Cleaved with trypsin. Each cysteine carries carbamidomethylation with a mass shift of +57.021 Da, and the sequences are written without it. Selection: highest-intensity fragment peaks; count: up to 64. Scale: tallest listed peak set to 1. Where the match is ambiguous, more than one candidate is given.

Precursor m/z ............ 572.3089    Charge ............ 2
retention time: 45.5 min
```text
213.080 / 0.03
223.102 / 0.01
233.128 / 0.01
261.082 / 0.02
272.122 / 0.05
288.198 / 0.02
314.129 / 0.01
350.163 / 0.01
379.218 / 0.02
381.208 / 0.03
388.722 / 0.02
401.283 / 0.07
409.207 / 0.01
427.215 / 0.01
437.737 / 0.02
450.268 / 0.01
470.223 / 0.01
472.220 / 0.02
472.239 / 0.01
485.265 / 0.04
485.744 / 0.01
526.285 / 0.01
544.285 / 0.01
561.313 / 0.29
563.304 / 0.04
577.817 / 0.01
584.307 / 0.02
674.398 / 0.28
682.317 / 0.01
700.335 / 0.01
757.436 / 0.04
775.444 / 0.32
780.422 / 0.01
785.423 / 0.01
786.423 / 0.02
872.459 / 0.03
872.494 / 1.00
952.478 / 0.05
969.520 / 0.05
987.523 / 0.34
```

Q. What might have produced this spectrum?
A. {"GVDPTLCIIR": "99%"}

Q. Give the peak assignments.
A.
872.494 y7
987.523 y8
775.444 y6
561.313 y4
674.398 y5
401.283 y3
272.122 b3
969.520 y8-H2O
563.304 p-H2O(2+)
485.265 y8-H2O(2+)
757.436 y6-H2O
379.218 y6-H2O(2+)
288.198 y2
472.220 int PTLC
470.223 b5
544.285 y4-NH3
427.215 int DPTL

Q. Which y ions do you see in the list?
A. y2, y3, y4, y5, y6, y7 and y8.

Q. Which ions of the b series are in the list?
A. b3 and b5.